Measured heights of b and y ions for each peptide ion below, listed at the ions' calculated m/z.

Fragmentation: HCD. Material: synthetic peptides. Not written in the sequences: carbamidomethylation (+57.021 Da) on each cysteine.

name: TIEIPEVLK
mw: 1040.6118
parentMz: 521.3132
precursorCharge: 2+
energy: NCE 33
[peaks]
* 585.361 = 1000 (y5)
* 827.487 = 970 (y7)
* 215.139 = 460 (b2)
* 698.445 = 250 (y6)
* 344.182 = 200 (b3)
* 359.265 = 140 (y3)
* 147.113 = 90 (y1)
* 260.197 = 80 (y2)
* 293.184 = 50 (y5++)
* 488.308 = 30 (y4)
* 940.571 = 30 (y8)
* 457.266 = 20 (b4)

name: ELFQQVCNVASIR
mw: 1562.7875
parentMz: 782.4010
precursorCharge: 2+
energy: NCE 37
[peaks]
* 819.414 = 1000 (y7)
* 1046.541 = 790 (y9)
* 918.483 = 780 (y8)
* 243.134 = 400 (b2)
* 175.119 = 330 (y1)
* 446.272 = 330 (y4)
* 1174.600 = 320 (y10)
* 659.383 = 250 (y6)
* 375.235 = 240 (y3)
* 545.341 = 130 (y5)
* 1321.668 = 120 (y11)
* 288.203 = 80 (y2)
* 390.202 = 30 (b3)
* 518.261 = 20 (b4)

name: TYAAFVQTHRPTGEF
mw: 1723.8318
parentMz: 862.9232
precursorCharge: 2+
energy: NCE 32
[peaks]
* 1072.517 = 1000 (y9)
* 336.155 = 960 (b3)
* 1171.585 = 770 (y10)
* 265.118 = 730 (b2)
* 944.458 = 650 (y8)
* 1318.654 = 580 (y11)
* 843.411 = 450 (y7)
* 407.193 = 440 (b4)
* 706.352 = 350 (y6)
* 730.868 = 340 (y13++)
* 1389.691 = 320 (y12)
* 550.251 = 260 (y5)
* 1460.728 = 250 (y13)
* 695.349 = 220 (y12++)
* 659.831 = 200 (y11++)
* 1175.596 = 200 (b10)
* 554.261 = 170 (b5)
* 586.296 = 130 (y10++)
* 780.384 = 110 (b14++)
* 812.399 = 80 (y14++)
* 653.329 = 60 (b6)
* 687.352 = 50 (b12++)
* 166.086 = 40 (y1)
* 536.762 = 30 (y9++)
* 715.862 = 30 (b13++)
* 1019.495 = 30 (b9)

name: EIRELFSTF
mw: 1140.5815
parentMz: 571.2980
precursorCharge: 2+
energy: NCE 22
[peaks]
* 976.510 = 1000 (b8)
* 166.086 = 880 (y1)
* 788.430 = 820 (b6)
* 875.462 = 790 (b7)
* 267.134 = 720 (y2)
* 641.362 = 280 (b5)
* 354.166 = 240 (y3)
* 488.759 = 170 (b8++)
* 899.462 = 100 (y7)
* 501.234 = 90 (y4)
* 399.235 = 50 (b3)
* 438.235 = 50 (b7++)
* 243.134 = 40 (b2)
* 394.719 = 40 (b6++)
* 528.278 = 30 (b4)
* 743.361 = 10 (y6)

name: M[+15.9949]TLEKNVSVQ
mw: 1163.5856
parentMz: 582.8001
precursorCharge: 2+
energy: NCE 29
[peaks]
* 147.076 = 1000 (y1)
* 919.455 = 410 (b8)
* 249.090 = 330 (b2)
* 1018.524 = 320 (b9)
* 246.145 = 240 (y2)
* 832.423 = 230 (b7)
* 460.231 = 220 (b8++)
* 916.510 = 170 (y8)
* 803.426 = 130 (y7)
* 362.174 = 120 (b3)
* 491.217 = 120 (b4)
* 733.355 = 90 (b6)
* 509.766 = 70 (b9++)
* 674.383 = 70 (y6)
* 416.715 = 50 (b7++)
* 1017.557 = 50 (y9)
* 333.177 = 40 (y3)
* 619.312 = 30 (b5)

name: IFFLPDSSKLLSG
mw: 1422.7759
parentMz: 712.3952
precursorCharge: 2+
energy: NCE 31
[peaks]
* 261.160 = 1000 (b2)
* 408.228 = 820 (b3)
* 903.478 = 790 (y9)
* 452.243 = 220 (y9++)
* 1016.562 = 90 (y10)
* 1163.631 = 90 (y11)
* 163.071 = 70 (y2)
* 691.398 = 60 (y7)
* 1148.635 = 50 (b10)
* 508.785 = 40 (y10++)
* 517.334 = 40 (y5)
* 521.312 = 40 (b4)
* 604.366 = 30 (y6)
* 806.425 = 30 (y8)
* 1035.551 = 20 (b9)
* 1261.719 = 20 (b11)
* 276.155 = 10 (y3)
* 1310.699 = 10 (y12)

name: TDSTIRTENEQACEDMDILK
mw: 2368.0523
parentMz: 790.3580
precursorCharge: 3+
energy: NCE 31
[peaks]
* 217.082 = 1000 (b2)
* 1094.486 = 900 (y9)
* 1023.449 = 870 (y8)
* 863.418 = 680 (y7)
* 1147.523 = 620 (b10)
* 260.197 = 530 (y2)
* 734.375 = 520 (y6)
* 147.113 = 470 (y1)
* 1076.996 = 390 (y18++)
* 619.348 = 370 (y5)
* 1018.480 = 360 (b9)
* 904.437 = 350 (b8)
* 373.281 = 340 (y3)
* 674.347 = 270 (b6)
* 488.308 = 240 (y4)
* 512.228 = 240 (y8++)
* 574.265 = 230 (b10++)
* 1275.581 = 190 (b11)
* 1346.618 = 190 (b12)
* 304.114 = 170 (b3)
* 1033.480 = 140 (y17++)
* 926.414 = 120 (y15++)
* 673.813 = 110 (b12++)
* 1222.544 = 110 (y10)
* 1134.510 = 100 (y19++)
* 509.744 = 80 (b9++)
* 775.394 = 80 (b7)
* 982.956 = 80 (y16++)
* 547.746 = 70 (y9++)
* 638.294 = 70 (b11++)
* 405.162 = 60 (b4)

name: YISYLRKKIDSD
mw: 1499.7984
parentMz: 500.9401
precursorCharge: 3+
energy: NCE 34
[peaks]
* 612.833 = 1000 (y10++)
* 431.243 = 315 (y7++)
* 861.479 = 315 (y7)
* 487.785 = 296 (y8++)
* 277.155 = 278 (b2)
* 364.187 = 241 (b3)
* 569.317 = 148 (y9++)
* 669.375 = 148 (y11++)
* 974.563 = 111 (y8)

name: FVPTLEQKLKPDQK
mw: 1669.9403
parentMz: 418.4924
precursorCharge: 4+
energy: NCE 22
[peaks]
* 475.608 = 1000 (y12+++)
* 247.144 = 90 (b2)
* 275.171 = 50 (y2)
* 613.859 = 50 (y10++)
* 664.383 = 50 (y11++)
* 487.251 = 20 (y4)

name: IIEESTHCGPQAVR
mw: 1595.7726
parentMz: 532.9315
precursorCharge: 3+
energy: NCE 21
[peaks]
* 685.810 = 1000 (y12++)
* 227.175 = 230 (b2)
* 742.352 = 160 (y13++)
* 621.288 = 100 (y11++)
* 556.767 = 50 (y10++)
* 356.218 = 20 (b3)
* 513.251 = 10 (y9++)

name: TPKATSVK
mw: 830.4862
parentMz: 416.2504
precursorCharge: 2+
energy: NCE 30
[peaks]
* 365.727 = 1000 (y7++)
* 147.113 = 480 (y1)
* 505.298 = 460 (y5)
* 633.393 = 460 (y6)
* 317.200 = 180 (y6++)
* 199.108 = 130 (b2)
* 586.320 = 130 (b6)
* 730.446 = 130 (y7)
* 685.388 = 120 (b7)
* 434.261 = 100 (y4)
* 398.240 = 60 (b4)
* 246.181 = 50 (y2)
* 333.213 = 50 (y3)
* 327.203 = 40 (b3)
* 499.287 = 20 (b5)

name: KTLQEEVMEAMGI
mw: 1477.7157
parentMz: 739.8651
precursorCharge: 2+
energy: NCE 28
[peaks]
* 1159.566 = 1000 (b10)
* 189.123 = 590 (y2)
* 544.768 = 540 (b9++)
* 828.446 = 460 (b7)
* 320.164 = 410 (y3)
* 1088.529 = 380 (b9)
* 580.287 = 310 (b10++)
* 959.487 = 290 (b8)
* 1290.607 = 170 (b11)
* 132.102 = 110 (y1)
* 729.378 = 110 (b6)
* 391.201 = 90 (y4)
* 480.247 = 90 (b8++)
* 1347.628 = 90 (b12)
* 600.335 = 70 (b5)
* 471.293 = 60 (b4)
* 414.727 = 50 (b7++)
* 651.284 = 50 (y6)
* 674.318 = 40 (b12++)
* 520.244 = 30 (y5)
* 230.150 = 20 (b2)
* 343.234 = 20 (b3)
* 645.807 = 20 (b11++)

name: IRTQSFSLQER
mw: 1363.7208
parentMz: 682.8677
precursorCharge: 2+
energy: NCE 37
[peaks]
* 175.119 = 1000 (y1)
* 1095.543 = 815 (y9)
* 866.437 = 593 (y7)
* 820.431 = 444 (b7)
* 933.515 = 333 (b8)
* 779.405 = 296 (y6)
* 994.495 = 296 (y8)
* 632.336 = 259 (y5)
* 270.192 = 222 (b2)
* 1061.574 = 222 (b9)
* 1190.616 = 185 (b10)
* 586.331 = 148 (b5)
* 626.326 = 148 (y10++)
* 733.399 = 148 (b6)
* 304.162 = 111 (y2)
* 432.220 = 111 (y3)
* 545.304 = 111 (y4)
* 371.240 = 74 (b3)
* 410.719 = 74 (b7++)
* 499.299 = 74 (b4)

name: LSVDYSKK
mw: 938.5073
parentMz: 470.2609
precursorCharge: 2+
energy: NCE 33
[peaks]
* 826.430 = 1000 (y7)
* 640.330 = 700 (y5)
* 739.398 = 650 (y6)
* 525.303 = 460 (y4)
* 201.123 = 410 (b2)
* 147.113 = 290 (y1)
* 362.240 = 230 (y3)
* 275.208 = 220 (y2)
* 413.719 = 160 (y7++)
* 370.203 = 120 (y6++)
* 415.219 = 40 (b4)
* 397.208 = 30 (b7++)
* 793.409 = 30 (b7)
* 320.669 = 20 (y5++)